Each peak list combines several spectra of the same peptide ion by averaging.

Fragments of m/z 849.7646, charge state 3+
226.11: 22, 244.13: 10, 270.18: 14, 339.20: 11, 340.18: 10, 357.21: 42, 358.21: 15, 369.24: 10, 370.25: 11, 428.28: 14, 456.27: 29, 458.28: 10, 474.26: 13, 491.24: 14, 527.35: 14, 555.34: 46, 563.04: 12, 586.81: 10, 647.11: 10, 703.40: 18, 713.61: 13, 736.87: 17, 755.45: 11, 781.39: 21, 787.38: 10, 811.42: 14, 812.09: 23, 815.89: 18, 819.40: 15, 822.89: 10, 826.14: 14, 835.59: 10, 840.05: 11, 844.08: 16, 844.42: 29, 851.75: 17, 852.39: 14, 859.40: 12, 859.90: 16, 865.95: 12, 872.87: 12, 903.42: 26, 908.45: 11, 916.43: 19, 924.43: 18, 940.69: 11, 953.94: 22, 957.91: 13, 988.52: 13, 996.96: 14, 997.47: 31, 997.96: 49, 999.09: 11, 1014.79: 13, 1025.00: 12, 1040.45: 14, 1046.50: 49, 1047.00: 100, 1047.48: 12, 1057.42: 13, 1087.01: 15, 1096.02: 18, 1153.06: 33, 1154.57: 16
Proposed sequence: DKLVVSTSC[Carbamidomethyl]SLMHTAVDLVNETK (prob. 0.90)
Modifications: carbamidomethylation on C9
Molecular formula: C107H183N29O38S2
Matched intensity: 56%
Bonds covered: 10 of 22
Stretches of unproven order: S6-S8, C9-T14, V16-D17, L18-V19, N20-K23
Peak labels:
* 226.11 = b2-H2O
* 244.13 = b2
* 339.20 = b3-H2O
* 340.18 = b3-NH3
* 357.21 = b3
* 358.21 = b3 M+1
* 428.28 = a4
* 456.27 = b4
* 491.24 = y4
* 527.35 = a5
* 555.34 = b5
* 586.81 = b11-H2O++
* 703.40 = y6
* 811.42 = y22+++
* 815.89 = b15++
* 844.08 = parent-NH3+++
* 844.42 = parent-NH3+++ M+1
* 859.40 = y15++
* 859.90 = y15++ M+1
* 988.52 = y9
* 996.96 = y18++
* 997.47 = y18++ M+1
* 997.96 = y18++ M+2
* 1046.50 = y19++
* 1047.00 = y19++ M+1
* 1047.48 = y19++ M+2
* 1087.01 = y20-H2O++
* 1096.02 = y20++

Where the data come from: The sample under study is from Zea mays. Fragmentation technique: CID.